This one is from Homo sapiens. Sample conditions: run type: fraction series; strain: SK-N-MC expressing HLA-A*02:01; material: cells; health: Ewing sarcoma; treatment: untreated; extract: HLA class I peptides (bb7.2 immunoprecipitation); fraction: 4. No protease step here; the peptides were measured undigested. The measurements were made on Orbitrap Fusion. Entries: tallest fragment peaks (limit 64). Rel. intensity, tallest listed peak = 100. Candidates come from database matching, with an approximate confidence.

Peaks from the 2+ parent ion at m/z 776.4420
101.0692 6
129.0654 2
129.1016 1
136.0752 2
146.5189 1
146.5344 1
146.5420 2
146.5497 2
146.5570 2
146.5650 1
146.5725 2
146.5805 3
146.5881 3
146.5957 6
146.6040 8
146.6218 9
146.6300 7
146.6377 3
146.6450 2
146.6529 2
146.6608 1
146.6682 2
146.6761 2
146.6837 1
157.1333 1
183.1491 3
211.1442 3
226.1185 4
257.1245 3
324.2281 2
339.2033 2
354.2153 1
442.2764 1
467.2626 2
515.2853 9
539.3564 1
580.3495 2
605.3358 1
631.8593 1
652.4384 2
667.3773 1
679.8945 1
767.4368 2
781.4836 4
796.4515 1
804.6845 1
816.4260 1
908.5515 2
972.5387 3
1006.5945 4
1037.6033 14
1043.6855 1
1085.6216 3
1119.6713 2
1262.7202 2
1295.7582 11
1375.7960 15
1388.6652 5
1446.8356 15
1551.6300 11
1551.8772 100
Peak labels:
101.0692  a2
129.0654  b2
257.1245  b3
324.2281  int(PIL)
339.2033  int(QPI)
467.2626  b5
515.2853  y5
539.3564  int(PILSK)
580.3495  b6
631.8593  b12++
652.4384  int(PILSKL)
667.3773  b7
679.8945  b13-NH3++
767.4368  precursor-H2O++
908.5515  b9
972.5387  y9
1037.6033  b10
1085.6216  y10
1262.7202  b12
1295.7582  y12
1375.7960  b13
1446.8356  b14
1551.8772  precursor
Call: GAQPILSKLEPQIAS
Confidence in the match: near certain
PTMs: none
Molecular formula: C69H118N18O22
Monoisotopic mass: 1550.8668 Da
Matched intensity: 65%
Bond coverage: 10 of 14
Protein: Perilipin-3 (PLIN3, O60664)
Neutral mass: 1550.869 Da